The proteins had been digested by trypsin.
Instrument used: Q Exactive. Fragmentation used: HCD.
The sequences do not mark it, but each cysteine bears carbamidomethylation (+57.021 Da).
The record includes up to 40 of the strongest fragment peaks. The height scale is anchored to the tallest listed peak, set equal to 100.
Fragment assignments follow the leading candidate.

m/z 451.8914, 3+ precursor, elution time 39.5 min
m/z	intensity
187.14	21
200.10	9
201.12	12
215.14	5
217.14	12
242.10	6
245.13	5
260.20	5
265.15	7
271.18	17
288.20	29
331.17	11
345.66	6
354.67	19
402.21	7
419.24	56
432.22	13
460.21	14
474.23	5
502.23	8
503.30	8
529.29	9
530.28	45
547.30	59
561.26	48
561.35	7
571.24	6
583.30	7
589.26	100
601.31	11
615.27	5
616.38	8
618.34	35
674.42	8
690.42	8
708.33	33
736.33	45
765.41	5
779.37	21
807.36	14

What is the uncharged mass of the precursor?
Neutral mass: 1352.652 Da; formula: (m/z − 1.00728) × 3.

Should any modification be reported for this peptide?
No modification to report.

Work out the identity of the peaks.
288.20 -> y2 +LR, 419.24 -> y3 +M, 547.30 -> y4 +Q, 618.34 -> y5 +A, 765.41 -> y6 +F, 331.17 -> b3 +SSR, 460.21 -> b4 +E, 589.26 -> b5 +E, 736.33 -> b6 +F, 807.36 -> b7 +A, 271.18 -> y2-NH3, 402.21 -> y3-NH3, 529.29 -> y4-H2O, 530.28 -> y4-NH3, 601.31 -> y5-NH3, 571.24 -> b5-H2O, 432.22 -> a4, 561.26 -> a5, 708.33 -> a6, 779.37 -> a7, 200.10 -> internal AQ, 217.14 -> internal ML-CO, 245.13 -> internal ML, 502.23 -> internal SREE

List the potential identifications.
SSREEFAQMLR - 0.99

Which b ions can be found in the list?
b3, b4, b5, b6 and b7.

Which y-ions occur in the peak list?
y2, y3, y4, y5 and y6.